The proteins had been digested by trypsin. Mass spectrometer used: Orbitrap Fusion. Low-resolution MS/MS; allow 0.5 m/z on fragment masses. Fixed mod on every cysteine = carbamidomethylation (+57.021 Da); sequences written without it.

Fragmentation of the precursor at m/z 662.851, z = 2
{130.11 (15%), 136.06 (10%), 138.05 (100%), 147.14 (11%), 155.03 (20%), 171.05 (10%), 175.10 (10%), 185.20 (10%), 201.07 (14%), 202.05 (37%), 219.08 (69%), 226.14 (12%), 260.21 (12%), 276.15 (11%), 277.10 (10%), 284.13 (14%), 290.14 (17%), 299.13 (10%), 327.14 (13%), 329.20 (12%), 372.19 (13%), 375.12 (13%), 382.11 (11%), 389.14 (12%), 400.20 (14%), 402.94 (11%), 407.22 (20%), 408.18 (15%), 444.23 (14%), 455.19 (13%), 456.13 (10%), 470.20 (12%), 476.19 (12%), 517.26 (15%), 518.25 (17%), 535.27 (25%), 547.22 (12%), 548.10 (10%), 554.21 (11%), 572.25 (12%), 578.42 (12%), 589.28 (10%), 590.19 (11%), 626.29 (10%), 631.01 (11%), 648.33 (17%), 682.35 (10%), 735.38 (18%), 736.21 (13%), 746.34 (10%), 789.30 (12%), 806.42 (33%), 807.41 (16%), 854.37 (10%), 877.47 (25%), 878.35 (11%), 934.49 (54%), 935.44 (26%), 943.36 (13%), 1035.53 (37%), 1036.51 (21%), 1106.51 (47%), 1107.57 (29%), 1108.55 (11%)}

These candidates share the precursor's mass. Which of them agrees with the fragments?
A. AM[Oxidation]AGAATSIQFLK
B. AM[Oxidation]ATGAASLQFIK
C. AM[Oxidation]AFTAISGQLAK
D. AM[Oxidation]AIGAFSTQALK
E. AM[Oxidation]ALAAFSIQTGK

Answer: B, AM[Oxidation]ATGAASLQFIK.

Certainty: 99%
Annotation:
* 219.08 = b2
* 934.49 = y9
* 1106.51 = y11
* 1035.53 = y10
* 806.42 = y7
* 1107.57 = y11 M+1
* 935.44 = y9 M+1
* 535.27 = y4
* 877.47 = y8
* 1036.51 = y10 M+1
* 407.22 = y3
* 735.38 = y6
* 518.25 = y4-NH3 or y10²⁺
* 648.33 = y5
* 290.14 = b3
* 807.41 = y7 M+1
* 517.26 = y4-H2O
* 201.07 = b2-H2O
* 572.25 = b7-H2O
* 260.21 = y2
* 147.14 = y1
* 878.35 = y8 M+1
* 590.19 = b7